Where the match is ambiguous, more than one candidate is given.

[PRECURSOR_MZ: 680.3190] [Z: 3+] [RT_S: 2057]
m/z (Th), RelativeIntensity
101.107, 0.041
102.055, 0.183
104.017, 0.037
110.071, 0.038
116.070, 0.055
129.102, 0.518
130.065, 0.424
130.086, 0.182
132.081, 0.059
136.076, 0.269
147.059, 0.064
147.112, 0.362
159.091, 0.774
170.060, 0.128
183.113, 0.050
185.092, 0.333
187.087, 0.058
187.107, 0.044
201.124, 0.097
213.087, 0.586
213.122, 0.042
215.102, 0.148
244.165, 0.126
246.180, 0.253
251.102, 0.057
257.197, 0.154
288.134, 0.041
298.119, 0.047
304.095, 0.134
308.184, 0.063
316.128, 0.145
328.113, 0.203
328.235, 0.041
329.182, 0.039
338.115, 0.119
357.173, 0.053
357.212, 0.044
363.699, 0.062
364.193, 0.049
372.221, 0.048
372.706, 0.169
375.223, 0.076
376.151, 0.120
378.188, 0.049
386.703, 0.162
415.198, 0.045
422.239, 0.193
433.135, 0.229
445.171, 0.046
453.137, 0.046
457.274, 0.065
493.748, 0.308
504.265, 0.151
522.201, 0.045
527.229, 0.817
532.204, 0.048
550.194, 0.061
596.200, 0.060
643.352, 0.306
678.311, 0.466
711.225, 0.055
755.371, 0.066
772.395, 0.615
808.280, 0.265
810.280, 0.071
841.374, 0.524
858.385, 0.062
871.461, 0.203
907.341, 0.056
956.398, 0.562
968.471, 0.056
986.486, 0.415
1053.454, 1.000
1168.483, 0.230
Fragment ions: {"147.112": "y1", "246.180": "y2", "375.223": "y3", "504.265": "y4", "678.311": "y5", "841.374": "y6", "956.398": "y7", "1053.454": "y8", "527.229": "y8++", "1168.483": "y9", "257.197": "b2", "129.102": "b2++", "328.235": "b3", "457.274": "b4", "643.352": "b5", "772.395": "b6", "386.703": "b6++", "871.461": "b7", "986.486": "b8", "493.748": "b8++", "130.086": "y1-NH3", "357.212": "y3-H2O", "755.371": "b6-NH3", "378.188": "b6-NH3++", "968.471": "b8-H2O", "101.107": "a1", "185.092": "internal DP-CO", "187.107": "internal VD-CO", "213.087": "internal DP", "215.102": "internal VD", "288.134": "internal EW-CO", "298.119": "internal EW-H2O", "304.095": "internal C[Propionamide]E", "316.128": "internal EW", "328.113": "internal DPD", "329.182": "internal KAE", "338.115": "internal YC[Propionamide]", "376.151": "internal PDY", "415.198": "internal WEV", "433.135": "internal C[Propionamide]EE", "445.171": "internal EWE", "532.204": "internal C[Propionamide]EEV", "550.194": "internal PDYC[Propionamide]", "596.200": "internal YC[Propionamide]EE", "808.280": "internal PDYC[Propionamide]EE", "102.055": "imm(E)", "136.076": "imm(Y)", "159.091": "imm(W)"}
Putative peptide: KKAEWEVDPDYC[Propionamide]EEVK
Probability: 90%
PTMs: propionamide on C12
Precursor error: -0.1 ppm
Cleavages seen: 14 of 15
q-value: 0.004
Organism: Homo sapiens
Residues the ladder does not order: none

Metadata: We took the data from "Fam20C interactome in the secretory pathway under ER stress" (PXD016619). The material is from Homo sapiens. The sample: strain: HepG2; material: cells; genotype: FLAG-tagged Fam20C overexpression; extract: anti-FLAG immunoprecipitation, in-gel digest. Peptides were produced with trypsin as the protease. Fragment spectra were generated by HCD and measured on Q Exactive.